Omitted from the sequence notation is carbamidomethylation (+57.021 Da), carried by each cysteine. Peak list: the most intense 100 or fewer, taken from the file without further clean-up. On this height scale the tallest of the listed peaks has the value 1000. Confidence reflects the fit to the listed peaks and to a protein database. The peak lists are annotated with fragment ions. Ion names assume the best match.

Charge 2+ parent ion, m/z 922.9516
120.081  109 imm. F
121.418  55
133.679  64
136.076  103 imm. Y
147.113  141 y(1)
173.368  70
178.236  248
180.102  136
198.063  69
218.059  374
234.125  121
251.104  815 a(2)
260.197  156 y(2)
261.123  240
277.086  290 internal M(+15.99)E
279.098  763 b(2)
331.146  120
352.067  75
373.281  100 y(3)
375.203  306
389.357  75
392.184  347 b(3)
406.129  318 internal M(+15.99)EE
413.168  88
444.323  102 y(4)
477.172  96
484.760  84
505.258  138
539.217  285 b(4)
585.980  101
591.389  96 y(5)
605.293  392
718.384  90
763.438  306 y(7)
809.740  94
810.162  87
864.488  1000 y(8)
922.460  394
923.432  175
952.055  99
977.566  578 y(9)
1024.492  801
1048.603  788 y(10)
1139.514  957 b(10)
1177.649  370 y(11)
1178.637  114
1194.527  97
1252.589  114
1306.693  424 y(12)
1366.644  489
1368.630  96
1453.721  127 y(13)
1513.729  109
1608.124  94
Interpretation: DYIM(+15.99)EEAITGDFALIK [99%]
Modified residues: oxidation on M4; Calculated mass: 1843.8914 Da; Mass error: -1.5 ppm; Backbone bonds with an ion: 14 of 15; Neutral mass: 1843.889 Da; Order not fixed by the main ion series: D1-Y2

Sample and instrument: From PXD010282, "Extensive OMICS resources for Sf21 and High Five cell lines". Species in the dataset: Spodoptera frugiperda and Trichoplusia ni. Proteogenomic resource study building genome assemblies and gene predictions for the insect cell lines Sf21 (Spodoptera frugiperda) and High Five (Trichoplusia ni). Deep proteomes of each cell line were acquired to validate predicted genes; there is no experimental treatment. Recorded for this sample: strain: High Five; material: cells; extract: tryptic peptides, high pH reversed-phase prefractionated; method: MaxQuant Andromeda peak list, HCD FTMS. Cleavage enzyme: trypsin. Fragments with a clear isotope pattern were recalculated as singly charged ions.